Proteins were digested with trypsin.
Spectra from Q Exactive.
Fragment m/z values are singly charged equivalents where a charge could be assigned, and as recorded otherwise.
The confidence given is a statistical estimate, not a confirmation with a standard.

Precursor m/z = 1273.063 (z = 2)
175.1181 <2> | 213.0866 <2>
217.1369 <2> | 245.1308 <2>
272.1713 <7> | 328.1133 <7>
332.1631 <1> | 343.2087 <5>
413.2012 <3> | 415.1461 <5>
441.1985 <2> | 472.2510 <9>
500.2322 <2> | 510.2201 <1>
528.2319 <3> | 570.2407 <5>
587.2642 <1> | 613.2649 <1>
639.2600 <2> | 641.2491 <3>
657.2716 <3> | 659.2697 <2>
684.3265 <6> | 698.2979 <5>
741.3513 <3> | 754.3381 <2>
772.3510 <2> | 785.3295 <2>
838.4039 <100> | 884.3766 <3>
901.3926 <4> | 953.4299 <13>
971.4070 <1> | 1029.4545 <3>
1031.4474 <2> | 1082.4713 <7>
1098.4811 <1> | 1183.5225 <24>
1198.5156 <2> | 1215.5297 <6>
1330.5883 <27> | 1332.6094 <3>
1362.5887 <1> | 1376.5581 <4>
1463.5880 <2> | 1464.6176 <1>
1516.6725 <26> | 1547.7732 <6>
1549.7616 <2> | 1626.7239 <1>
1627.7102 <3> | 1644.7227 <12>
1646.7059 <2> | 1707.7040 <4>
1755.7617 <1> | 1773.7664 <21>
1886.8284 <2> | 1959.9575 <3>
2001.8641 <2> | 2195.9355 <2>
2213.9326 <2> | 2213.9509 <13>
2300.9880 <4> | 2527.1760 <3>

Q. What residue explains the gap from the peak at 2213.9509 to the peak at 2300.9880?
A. The match is serine (S): gap 87.0371, residue mass 87.0320.

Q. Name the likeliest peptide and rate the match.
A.
1. MLSPDDIEQWFTEDPGPDEAPR (prob. 99%)

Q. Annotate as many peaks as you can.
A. {"y1": 175.1181, "int PD": 213.0866, "a2": 217.1369, "b2": 245.1308, "y2": 272.1713, "int PDD": 328.1133, "b3": 332.1631, "y3": 343.2087, "int LSPD": 413.2012, "int SPDD": 415.1461, "int PDDI": 441.1985, "y4": 472.2510, "int PDEAP": 510.2201, "int PDDIE": 570.2407, "b6": 659.2697, "y6": 684.3265, "int PDDIEQ": 698.2979, "y7": 741.3513, "b7-H2O": 754.3381, "b7": 772.3510, "y8": 838.4039, "b8": 901.3926, "y9": 953.4299, "b9": 1029.4545, "y10": 1082.4713, "y19-H2O++": 1098.4811, "y11": 1183.5225, "b10-NH3": 1198.5156, "b10": 1215.5297, "y12": 1330.5883, "b11": 1362.5887, "y13": 1516.6725, "y14-H2O": 1626.7239, "y14-NH3": 1627.7102, "y14": 1644.7227, "b14": 1707.7040, "y15-H2O": 1755.7617, "y15": 1773.7664, "y17": 2001.8641, "y19-H2O": 2195.9355, "y19": 2213.9509, "y20": 2300.9880}